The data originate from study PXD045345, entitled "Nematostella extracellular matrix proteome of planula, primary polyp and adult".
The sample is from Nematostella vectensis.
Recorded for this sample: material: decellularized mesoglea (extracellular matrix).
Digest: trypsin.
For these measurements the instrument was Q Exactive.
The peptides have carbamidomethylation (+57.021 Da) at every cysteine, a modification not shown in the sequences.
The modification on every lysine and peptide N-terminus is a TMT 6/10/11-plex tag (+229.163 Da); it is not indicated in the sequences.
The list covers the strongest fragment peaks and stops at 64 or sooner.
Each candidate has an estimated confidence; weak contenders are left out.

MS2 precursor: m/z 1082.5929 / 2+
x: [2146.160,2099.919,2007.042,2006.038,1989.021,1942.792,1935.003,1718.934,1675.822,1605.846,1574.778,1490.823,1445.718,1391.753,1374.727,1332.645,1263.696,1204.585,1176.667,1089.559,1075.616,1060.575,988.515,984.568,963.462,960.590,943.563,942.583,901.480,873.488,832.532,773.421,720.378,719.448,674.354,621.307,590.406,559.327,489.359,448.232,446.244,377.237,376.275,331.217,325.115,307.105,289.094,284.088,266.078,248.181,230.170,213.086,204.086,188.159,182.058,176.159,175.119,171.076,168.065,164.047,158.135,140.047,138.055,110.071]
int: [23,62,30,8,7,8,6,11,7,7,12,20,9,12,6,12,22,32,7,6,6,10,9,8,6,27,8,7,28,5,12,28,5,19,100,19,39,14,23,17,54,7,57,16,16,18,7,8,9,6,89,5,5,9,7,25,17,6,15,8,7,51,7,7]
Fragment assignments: {"y1 +K": 376.28, "y2 +L": 489.36, "y3 +T": 590.41, "y4 +E": 719.45, "y5 +L": 832.53, "y6 +Q": 960.59, "y7 +D": 1075.62, "y8 +T": 1176.67, "y9 +S": 1263.70, "y10 +Q": 1391.75, "y11 +V": 1490.82, "y12 +D": 1605.85, "y13 +L": 1718.93, "b1 +T": 331.22, "b2 +D": 446.24, "b3 +L": 559.33, "b4 +D": 674.35, "b5 +V": 773.42, "b6 +Q": 901.48, "b7 +S": 988.52, "b8 +T": 1089.56, "b9 +D": 1204.59, "b10 +Q": 1332.65, "b11 +L": 1445.72, "b12 +E": 1574.78, "b13 +T": 1675.82, "y6-H2O": 942.58, "y6-NH3": 943.56, "y10-NH3": 1374.73, "a6": 873.49, "cleaved tag": 230.17}
Match: TDLDVQSTDQLETLK
Probability correct: 0.99
Calculated mass: 2163.1676 Da
Precursor error: +1.7 ppm
Backbone bonds with an ion: 14 of 14
From protein: Protein kinase domain-containing protein (NEMVEDRAFT_v1g226620, A7RXR0)
Taxon: Nematostella vectensis
Measured neutral mass: 2163.171 Da